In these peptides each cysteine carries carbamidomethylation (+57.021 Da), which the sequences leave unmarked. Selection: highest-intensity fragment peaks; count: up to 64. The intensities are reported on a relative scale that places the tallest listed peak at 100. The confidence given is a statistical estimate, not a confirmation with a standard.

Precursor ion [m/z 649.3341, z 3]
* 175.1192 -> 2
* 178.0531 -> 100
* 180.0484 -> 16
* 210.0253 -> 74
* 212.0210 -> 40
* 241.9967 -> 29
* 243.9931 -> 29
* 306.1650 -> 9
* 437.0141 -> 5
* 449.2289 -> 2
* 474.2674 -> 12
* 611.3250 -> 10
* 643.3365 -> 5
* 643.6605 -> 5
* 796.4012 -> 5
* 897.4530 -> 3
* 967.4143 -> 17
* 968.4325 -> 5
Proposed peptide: FYDRPLSVATGQHAVER (prob. 90%)
Mass error: -0.1 ppm
Neutral mass: 1944.980 Da
Assigned peaks:
mz,ion
175.1192,y1
306.1650,y5^2
449.2289,y8^2
474.2674,y4
611.3250,y5
643.3365,precursor-18^3
643.6605,precursor-17^3
796.4012,y7
897.4530,y8

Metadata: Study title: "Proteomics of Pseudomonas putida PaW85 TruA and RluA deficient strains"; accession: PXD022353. The specimen is from Pseudomonas putida KT2440. Recorded for this sample: strain: PaW85 (KT2440 isogenic); material: whole cells; genotype: truA deletion; medium: M9 glucose + casamino acids; time: mid-log phase. The protease here was trypsin. What were the spectra measured on? LTQ Orbitrap XL.